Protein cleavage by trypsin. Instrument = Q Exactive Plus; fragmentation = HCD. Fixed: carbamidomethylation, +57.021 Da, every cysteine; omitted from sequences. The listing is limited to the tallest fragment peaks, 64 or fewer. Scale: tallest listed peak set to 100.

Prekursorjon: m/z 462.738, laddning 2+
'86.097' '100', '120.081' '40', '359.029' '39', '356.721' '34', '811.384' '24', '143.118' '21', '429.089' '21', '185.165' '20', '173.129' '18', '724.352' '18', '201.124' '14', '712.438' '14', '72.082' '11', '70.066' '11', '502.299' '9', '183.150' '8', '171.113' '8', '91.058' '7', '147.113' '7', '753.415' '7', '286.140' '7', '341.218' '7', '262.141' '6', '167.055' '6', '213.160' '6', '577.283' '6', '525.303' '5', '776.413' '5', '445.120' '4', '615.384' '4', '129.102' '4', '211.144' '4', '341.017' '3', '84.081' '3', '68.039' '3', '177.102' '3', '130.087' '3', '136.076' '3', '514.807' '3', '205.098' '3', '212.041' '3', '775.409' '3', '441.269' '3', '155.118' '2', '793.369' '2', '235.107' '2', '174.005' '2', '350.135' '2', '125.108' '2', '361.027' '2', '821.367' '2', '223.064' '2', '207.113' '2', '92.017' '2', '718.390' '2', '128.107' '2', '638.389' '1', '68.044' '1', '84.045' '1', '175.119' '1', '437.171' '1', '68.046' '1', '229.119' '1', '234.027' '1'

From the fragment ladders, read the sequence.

For precursor m/z 462.738 and charge 2+: neutral mass 923.461 Da.

y series (read from the C-terminus; start 19.018, water plus a proton):
y1 147.113: +128.095 = K
y2 262.141: +115.028 = D
y(n) 577.283: +315.142 = an unread stretch
y(n) 724.352: +147.069 = F
y(n) 811.384: +87.032 = S
Intact peptide (MH+) less the final y ion: 113.08 = L/I

What the steps support is LSF<gap 315.142>DK; they leave the rest open. Read L as L or I.

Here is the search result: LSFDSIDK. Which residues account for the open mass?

Gap 315.142 -> DSI (315.143)
Total: 923.460 Da calculated, 923.461 Da from the precursor.

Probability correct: 0.98
Assigned peaks: imm K-17 84.081; imm L/I 86.097; imm F 120.081; y1-18 129.102; y1-17 130.087; y1 147.113; a2 173.129; b2 201.124; internal-SF-28 207.113; internal-ID 229.119; internal-SF 235.107; y2 262.141; internal-SFD 350.135; y5 577.283; y6 724.352; y7-18 793.369; y7 811.384
Probably mixed in: GIDLPSPPK (2+, m/z 462.26): b2 171.113; b3 286.140; y3 341.218; y5 525.303; y6 638.389; y7 753.415